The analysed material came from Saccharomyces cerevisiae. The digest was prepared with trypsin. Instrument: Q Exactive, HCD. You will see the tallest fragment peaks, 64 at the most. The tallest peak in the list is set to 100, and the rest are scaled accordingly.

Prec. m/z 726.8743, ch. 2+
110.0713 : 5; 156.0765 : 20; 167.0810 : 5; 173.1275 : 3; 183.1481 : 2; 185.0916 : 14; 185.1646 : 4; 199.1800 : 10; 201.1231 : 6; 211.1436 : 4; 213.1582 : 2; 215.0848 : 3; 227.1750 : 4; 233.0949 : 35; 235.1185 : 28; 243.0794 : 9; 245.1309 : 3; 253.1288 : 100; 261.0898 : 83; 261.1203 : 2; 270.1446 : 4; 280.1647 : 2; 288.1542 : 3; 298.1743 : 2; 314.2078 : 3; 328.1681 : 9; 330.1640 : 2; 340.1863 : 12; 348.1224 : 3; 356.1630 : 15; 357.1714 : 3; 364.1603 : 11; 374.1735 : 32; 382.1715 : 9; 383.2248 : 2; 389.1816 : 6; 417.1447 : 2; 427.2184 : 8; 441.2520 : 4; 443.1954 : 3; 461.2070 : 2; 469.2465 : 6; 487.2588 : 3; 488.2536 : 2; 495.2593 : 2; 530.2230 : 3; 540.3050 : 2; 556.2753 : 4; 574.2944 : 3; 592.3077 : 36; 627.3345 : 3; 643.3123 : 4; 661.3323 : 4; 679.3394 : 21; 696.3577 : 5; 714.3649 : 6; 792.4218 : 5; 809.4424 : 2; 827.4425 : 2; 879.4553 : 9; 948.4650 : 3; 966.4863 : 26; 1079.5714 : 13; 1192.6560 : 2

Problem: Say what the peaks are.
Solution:
ion	m/z
immonium H	110.0713
y1	156.0765
internal SP-H2O	167.0810
internal IS-CO	173.1275
internal PL-CO	183.1481
internal SP	185.0916
internal II-CO	199.1800
internal IS	201.1231
internal PL	211.1436
internal II	227.1750
a2	233.0949
y2-H2O	235.1185
b2-H2O	243.0794
internal MI	245.1309
y2	253.1288
b2	261.0898
internal ISS-H2O	270.1446
internal LSP-H2O	280.1647
internal ISS	288.1542
internal LSP	298.1743
internal IIS	314.2078
internal PLE	340.1863
b3-H2O	356.1630
y3-H2O	364.1603
b3	374.1735
y3	382.1715
internal SPLE	427.2184
b4-H2O	469.2465
b4	487.2588
y4	495.2593
b5-H2O	556.2753
b5	574.2944
y5	592.3077
b6-H2O	643.3123
y6	679.3394
y7	792.4218
y8	879.4553
y9	966.4863
y10	1079.5714
y11	1192.6560

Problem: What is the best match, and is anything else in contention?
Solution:
- EMIISSLSPLEPH	0.99

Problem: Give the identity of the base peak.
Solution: Peak at m/z 253.1288, assigned y2: the last 2 residues (PH), charge 1+.